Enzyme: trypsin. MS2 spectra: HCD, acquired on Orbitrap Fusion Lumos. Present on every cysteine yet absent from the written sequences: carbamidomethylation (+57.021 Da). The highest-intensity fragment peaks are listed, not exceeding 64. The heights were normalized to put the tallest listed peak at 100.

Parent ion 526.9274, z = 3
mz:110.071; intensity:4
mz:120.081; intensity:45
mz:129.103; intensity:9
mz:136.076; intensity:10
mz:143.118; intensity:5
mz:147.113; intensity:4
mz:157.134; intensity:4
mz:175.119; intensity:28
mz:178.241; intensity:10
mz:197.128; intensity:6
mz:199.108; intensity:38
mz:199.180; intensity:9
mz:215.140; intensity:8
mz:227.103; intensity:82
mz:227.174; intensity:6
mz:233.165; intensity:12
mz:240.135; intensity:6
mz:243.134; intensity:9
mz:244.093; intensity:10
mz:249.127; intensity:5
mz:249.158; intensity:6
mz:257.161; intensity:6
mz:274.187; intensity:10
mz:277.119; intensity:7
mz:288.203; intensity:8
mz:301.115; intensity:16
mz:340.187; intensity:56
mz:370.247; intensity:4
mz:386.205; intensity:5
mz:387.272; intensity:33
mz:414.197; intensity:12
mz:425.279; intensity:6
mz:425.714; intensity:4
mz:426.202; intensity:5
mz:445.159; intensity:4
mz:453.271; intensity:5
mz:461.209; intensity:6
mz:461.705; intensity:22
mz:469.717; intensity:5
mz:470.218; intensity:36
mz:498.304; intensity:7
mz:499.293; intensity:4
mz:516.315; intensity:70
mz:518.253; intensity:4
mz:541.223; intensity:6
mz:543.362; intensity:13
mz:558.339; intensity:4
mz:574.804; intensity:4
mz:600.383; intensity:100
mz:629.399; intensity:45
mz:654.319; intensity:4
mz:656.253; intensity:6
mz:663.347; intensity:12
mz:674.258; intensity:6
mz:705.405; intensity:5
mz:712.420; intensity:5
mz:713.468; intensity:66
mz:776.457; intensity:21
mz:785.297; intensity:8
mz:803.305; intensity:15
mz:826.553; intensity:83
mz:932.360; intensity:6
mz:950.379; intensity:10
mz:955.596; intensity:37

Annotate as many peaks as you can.
- y1, 175.119
- y2, 274.187
- y3, 387.272
- y4, 516.315
- y5, 629.399
- b6, 674.258
- b7, 803.305
- b8, 950.379
- y2-NH3, 257.161
- y3-NH3, 370.247
- y4-H2O, 498.304
- y4-NH3, 499.293
- b2-H2O, 240.135
- b4-H2O, 426.202
- b5-H2O, 541.223
- b6-H2O, 656.253
- b7-H2O, 785.297
- b8-H2O, 932.360
- immonium F, 120.081

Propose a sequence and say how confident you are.
EKADDDEFLEIVR (secure, 99%)